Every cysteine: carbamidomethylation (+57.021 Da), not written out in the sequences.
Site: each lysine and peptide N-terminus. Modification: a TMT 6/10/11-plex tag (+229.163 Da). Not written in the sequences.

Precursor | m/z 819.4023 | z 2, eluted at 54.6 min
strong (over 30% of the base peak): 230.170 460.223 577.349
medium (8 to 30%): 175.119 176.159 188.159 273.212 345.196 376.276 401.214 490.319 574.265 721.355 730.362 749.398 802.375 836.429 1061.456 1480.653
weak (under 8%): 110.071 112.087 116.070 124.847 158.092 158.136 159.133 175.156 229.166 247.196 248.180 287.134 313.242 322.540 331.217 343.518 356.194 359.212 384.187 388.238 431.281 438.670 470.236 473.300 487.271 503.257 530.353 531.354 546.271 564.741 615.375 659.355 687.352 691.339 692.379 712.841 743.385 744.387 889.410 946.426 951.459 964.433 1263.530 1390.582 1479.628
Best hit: DDNLDSGN(+0.98)SNK [0.99]
Mods: deamidation on N8
Precursor error: -2.8 ppm
Explained intensity: 58%
Bond coverage: 10 of 10
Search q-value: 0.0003
Species: Homo sapiens
Neutral mass: 1636.790 Da
Order taken from the database: none
Annotated peaks:
whole tag	230.170
y3	577.349
b2	460.223
y1	376.276
b5	802.375
b1	345.196
b3	574.265
b8	1061.456
y6	836.429
y5	749.398
y2	490.319
a4	659.355
y4	692.379
a3	546.271
y7	951.459
b6	889.410
b7	946.426
b4	687.352

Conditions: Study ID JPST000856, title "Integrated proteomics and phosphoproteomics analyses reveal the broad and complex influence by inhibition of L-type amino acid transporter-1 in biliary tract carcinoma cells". Sample source (organism): Homo sapiens. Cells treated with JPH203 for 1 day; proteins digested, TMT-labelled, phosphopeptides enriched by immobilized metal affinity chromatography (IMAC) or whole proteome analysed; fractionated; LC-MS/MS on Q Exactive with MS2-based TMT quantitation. Conditions of this sample: strain: KKU-213; material: biliary tract cancer cells; extract: whole proteome. Proteolysis: trypsin. Acquired on Q Exactive.